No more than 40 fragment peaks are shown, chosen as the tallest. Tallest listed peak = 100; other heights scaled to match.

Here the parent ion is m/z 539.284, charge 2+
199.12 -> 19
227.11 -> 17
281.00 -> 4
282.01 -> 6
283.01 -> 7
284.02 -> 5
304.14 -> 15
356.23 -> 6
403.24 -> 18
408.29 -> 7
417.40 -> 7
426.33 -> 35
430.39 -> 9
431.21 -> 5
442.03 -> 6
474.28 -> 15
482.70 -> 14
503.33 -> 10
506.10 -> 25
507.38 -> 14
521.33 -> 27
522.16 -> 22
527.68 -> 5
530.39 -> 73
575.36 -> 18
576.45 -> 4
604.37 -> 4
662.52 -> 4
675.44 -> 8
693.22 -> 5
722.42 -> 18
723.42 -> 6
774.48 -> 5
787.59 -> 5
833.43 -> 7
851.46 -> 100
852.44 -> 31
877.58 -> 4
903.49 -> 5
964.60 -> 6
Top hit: IIEM[Oxidation]TAVER
How sure: 0.99
Theoretical neutral mass: 1076.5536 Da | Matched intensity: 72% | Cleavages seen: 8 of 8 | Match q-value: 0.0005 | Measured neutral mass: 1076.553 Da | Residues whose order the peaks leave open: none
Fragment assignments: a2 (199.12), b2 (227.11), y2 (304.14), b3 (356.23), y3 (403.24), y7++ (426.33), y4 (474.28), y8++ (482.70), b4 (503.33), precursor-H2O++ (530.39), y5 (575.36), y5 iso1 (576.45), b5 (604.37), b6 (675.44), y6 (722.42), y6 iso1 (723.42), b7 (774.48), y7-H2O (833.43), y7 (851.46), y7 iso1 (852.44), b8 (903.49), y8 (964.60)

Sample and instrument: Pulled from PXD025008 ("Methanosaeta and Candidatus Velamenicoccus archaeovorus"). Experimental condition: run type: fraction series; organism: Methanosaeta and Candidatus Velamenicoccus archaeovorus (enrichment culture); material: cells; medium: methanogenic medium with limonene as carbon source; fraction: gel slice 02. Protease: trypsin. The fragmentation method was CID, and the measurements were made on LTQ Orbitrap Velos. Low-resolution MS/MS; allow 0.5 m/z on fragment masses.